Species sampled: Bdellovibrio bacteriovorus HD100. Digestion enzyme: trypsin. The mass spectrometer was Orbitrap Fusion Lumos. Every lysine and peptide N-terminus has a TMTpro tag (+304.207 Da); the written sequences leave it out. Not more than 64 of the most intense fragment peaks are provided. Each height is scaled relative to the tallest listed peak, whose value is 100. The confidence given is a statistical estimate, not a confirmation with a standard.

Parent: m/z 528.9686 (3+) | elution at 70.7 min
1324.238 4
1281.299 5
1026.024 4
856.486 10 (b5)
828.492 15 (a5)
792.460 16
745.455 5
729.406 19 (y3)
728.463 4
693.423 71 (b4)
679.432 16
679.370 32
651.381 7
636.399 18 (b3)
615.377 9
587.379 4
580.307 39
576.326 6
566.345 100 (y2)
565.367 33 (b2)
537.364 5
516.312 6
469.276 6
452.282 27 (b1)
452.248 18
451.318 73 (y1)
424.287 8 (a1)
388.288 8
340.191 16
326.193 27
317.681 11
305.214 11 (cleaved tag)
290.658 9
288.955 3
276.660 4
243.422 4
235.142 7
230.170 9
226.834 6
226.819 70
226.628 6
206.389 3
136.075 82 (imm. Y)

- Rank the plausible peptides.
  FIAGYYDK
Assignment confidence: 99%

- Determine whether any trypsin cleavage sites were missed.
  Zero missed sites.

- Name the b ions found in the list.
  b1, b2, b3, b4 and b5.